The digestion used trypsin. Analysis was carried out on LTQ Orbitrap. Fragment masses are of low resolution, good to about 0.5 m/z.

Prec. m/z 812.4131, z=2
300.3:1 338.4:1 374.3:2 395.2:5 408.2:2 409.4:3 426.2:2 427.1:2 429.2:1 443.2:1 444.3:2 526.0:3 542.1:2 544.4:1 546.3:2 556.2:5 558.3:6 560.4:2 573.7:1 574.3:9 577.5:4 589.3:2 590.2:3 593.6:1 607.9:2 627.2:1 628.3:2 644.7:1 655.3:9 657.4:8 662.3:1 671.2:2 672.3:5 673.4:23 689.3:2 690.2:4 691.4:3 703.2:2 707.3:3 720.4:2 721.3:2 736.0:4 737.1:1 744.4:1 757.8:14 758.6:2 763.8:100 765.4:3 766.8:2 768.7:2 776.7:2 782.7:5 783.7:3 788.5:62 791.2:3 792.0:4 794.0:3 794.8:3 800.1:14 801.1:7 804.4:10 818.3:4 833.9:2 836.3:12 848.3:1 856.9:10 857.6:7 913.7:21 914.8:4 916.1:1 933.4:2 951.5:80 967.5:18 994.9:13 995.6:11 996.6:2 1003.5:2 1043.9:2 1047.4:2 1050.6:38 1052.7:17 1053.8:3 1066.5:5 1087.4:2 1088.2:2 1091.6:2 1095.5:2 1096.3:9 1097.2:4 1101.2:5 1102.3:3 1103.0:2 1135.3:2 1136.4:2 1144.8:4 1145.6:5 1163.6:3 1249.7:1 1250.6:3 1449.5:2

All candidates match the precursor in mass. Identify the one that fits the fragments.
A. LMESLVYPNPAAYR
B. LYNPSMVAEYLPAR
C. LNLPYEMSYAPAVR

Candidate A: LMESLVYPNPAAYR. Ion types: b and y; matched: 19 for A, 2 for B and 3 for C.

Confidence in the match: 99%
What each peak is: {"409.4": "y3", "526.0": "y9²⁺", "546.3": "a5", "574.3": "b5", "655.3": "b6-H2O", "673.4": "b6", "691.4": "y6", "788.5": "y7", "836.3": "b7", "951.5": "y8", "1047.4": "b9", "1050.6": "y9", "1145.6": "y10-H2O", "1163.6": "y10", "1250.6": "y11"}